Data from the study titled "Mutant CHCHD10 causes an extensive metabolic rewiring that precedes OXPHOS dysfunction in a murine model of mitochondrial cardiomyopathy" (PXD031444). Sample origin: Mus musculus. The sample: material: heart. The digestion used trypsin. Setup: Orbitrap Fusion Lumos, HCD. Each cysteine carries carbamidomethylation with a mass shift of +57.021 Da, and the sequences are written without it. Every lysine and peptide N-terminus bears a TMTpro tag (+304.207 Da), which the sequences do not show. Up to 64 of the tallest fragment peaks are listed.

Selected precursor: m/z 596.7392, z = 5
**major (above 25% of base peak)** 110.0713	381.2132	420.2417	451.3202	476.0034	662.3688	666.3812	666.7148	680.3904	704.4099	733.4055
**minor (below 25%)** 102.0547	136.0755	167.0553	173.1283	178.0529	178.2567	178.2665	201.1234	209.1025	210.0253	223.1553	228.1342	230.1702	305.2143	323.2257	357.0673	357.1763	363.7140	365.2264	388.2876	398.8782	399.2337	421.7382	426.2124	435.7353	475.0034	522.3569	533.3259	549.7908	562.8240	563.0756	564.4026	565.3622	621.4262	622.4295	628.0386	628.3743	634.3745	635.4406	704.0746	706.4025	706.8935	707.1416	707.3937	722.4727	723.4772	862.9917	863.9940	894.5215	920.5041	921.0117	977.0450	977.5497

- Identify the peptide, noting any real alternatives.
  DLEAHIDTANKNREEAIK
Certainty: high

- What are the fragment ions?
  451.3202 -> y1, 564.4026 -> y2, 635.4406 -> y3, 628.0386 -> y11^3, 666.3812 -> y12^3, 704.0746 -> y13^3, 420.2417 -> b1, 533.3259 -> b2, 662.3688 -> b3, 733.4055 -> b4, 435.7353 -> b5^2, 549.7908 -> b7^2, 634.3745 -> a3, 209.1025 -> int AH, 102.0547 -> imm. E, 110.0713 -> imm. H, 305.2143 -> cleaved tag, 628.3743 -> y11^3 M+1, 666.7148 -> y12^3 M+1, 704.4099 -> y13^3 M+1

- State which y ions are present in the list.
  y1, y2, y3, y11, y12 and y13.